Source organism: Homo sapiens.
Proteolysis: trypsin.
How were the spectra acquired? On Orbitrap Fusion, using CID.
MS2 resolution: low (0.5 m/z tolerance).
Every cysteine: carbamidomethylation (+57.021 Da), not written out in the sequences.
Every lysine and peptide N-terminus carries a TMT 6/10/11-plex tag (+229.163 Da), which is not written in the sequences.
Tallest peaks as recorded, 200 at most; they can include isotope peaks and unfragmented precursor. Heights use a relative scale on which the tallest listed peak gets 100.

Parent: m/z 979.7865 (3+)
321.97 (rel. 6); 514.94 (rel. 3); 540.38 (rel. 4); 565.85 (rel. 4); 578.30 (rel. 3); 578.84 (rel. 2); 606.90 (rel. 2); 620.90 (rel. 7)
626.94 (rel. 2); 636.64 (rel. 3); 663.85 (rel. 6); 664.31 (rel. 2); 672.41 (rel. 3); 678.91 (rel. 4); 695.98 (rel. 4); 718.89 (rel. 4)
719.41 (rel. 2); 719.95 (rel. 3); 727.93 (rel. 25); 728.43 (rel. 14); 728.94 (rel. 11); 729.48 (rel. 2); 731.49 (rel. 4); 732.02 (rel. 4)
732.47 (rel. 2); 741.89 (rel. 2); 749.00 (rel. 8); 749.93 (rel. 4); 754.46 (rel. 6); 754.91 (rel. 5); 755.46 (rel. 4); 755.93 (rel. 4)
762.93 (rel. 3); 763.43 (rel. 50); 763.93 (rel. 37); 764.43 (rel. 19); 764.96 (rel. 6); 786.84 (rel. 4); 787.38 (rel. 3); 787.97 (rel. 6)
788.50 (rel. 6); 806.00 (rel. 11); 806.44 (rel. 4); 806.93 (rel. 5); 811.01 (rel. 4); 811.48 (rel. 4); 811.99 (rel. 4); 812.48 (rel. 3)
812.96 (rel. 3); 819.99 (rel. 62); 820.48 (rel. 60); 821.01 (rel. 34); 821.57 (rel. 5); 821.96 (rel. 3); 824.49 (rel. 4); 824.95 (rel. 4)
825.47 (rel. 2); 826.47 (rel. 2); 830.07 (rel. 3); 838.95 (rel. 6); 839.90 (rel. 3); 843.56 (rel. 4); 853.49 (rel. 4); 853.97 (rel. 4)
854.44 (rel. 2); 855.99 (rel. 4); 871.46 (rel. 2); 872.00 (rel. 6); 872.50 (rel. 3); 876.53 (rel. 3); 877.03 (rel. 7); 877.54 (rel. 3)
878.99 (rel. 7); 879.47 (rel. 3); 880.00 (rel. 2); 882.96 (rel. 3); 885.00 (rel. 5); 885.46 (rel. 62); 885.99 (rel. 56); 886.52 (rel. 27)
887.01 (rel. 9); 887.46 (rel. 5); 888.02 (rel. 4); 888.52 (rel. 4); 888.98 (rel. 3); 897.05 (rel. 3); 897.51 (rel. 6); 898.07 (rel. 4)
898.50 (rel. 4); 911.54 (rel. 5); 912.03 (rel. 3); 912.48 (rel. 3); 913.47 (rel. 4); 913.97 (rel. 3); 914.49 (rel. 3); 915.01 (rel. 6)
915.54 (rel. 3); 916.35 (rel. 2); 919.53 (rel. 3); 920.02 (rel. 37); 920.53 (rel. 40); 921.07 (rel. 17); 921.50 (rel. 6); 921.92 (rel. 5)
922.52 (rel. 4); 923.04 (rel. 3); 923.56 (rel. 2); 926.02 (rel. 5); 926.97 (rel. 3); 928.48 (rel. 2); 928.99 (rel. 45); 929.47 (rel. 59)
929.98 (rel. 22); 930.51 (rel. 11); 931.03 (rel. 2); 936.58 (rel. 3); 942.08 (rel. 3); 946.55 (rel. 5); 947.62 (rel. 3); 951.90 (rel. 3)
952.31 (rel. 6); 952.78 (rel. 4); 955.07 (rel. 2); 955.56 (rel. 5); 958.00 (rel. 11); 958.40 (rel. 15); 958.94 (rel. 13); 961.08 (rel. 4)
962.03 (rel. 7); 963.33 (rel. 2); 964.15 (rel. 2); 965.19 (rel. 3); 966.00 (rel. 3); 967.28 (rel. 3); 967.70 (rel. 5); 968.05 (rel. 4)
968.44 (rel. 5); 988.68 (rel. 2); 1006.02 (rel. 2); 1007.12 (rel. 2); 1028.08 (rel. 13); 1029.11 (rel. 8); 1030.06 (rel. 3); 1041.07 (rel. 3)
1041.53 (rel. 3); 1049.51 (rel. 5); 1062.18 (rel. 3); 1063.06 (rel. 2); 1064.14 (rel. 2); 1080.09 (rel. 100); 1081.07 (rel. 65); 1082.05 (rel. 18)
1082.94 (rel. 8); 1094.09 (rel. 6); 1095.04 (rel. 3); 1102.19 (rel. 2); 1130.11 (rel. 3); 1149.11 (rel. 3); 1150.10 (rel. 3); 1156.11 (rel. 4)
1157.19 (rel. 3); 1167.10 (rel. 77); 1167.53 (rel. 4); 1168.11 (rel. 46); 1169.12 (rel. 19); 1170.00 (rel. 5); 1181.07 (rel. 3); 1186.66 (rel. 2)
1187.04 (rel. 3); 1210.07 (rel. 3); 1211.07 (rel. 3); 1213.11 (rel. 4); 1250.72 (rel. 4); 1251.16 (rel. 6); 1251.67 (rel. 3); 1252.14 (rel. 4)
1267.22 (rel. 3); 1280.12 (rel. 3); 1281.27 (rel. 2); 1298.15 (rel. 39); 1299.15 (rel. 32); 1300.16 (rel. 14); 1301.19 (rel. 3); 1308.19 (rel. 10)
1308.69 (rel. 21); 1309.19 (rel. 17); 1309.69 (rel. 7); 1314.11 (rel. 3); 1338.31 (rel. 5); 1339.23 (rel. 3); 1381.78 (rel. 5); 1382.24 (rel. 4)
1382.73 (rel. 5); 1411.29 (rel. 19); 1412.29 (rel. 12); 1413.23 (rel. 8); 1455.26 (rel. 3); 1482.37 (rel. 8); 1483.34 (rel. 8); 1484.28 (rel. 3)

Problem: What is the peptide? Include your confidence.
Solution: LM(+15.99)HTGAGDQGGGQALMSPGSCLEDFR
Match probability: 98%

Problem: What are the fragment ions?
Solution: y4 = 565.85 | y5 = 678.91 | b13²⁺ = 728.43 | b14²⁺ = 763.43 | y14²⁺ = 806.00 | b15²⁺ = 819.99 | b16²⁺ = 885.46 | y7 = 926.02 | y7 iso1 = 926.97 | b17²⁺ = 929.47 | b8 = 1028.08 | b8 iso1 = 1029.11 | y9 = 1080.09 | y9 iso1 = 1081.07 | y10 = 1167.10 | y11 = 1298.15 | y11 iso1 = 1299.15 | b24²⁺ = 1308.69 | b12-H2O = 1309.19 | y12 = 1411.29 | y12 iso1 = 1412.29 | b13 = 1455.26 | y13 = 1482.37 | y13 iso1 = 1483.34

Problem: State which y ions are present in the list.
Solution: y4, y5, y7, y9, y10, y11, y12, y13 and y14.

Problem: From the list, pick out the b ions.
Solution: b8, b13, b14, b15, b16, b17 and b24.

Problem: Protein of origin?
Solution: Collagen alpha-4(IV) chain (COL4A4, P53420), residues 1602 to 1627.

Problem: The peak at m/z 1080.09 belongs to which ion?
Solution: What appears at m/z 1080.09 is y9, namely the last 9 residues (PGSCLEDFR), charge 1+.